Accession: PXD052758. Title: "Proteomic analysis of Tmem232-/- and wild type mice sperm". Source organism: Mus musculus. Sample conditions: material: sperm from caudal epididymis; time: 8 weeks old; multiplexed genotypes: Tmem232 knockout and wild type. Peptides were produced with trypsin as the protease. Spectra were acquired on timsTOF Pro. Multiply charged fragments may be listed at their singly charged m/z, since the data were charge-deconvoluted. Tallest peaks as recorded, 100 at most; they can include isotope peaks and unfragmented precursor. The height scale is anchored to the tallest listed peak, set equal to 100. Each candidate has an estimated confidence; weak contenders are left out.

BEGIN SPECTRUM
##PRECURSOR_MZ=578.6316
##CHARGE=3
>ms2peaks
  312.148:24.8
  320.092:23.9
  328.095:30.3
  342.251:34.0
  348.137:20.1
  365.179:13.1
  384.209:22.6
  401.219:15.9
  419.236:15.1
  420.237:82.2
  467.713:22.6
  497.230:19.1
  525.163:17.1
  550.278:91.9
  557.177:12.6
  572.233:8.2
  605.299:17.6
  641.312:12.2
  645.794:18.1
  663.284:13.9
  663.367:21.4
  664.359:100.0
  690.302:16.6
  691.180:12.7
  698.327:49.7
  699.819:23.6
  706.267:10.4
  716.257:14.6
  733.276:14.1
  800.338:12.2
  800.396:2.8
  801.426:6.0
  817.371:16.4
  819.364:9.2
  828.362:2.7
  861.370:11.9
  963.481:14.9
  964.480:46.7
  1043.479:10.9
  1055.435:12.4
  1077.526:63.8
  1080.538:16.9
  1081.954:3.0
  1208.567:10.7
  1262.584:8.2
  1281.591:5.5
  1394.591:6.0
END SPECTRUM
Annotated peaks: y3 419.236 | y4 550.278 | y5 663.367 | y7 963.481 | y8 1077.526 | y9 1208.567 | y10-NH3 1262.584
Leading candidate: LLLDAMNYHLMPFR
Probability correct: 0.90
Monoisotopic mass: 1732.8793 Da; Precursor error: -3.6 ppm; Cleavages seen: 6 of 13; Organism: Mus musculus; Measured neutral mass: 1732.873 Da; Order taken from the database: L1-A5, Y8-H9, P12-R14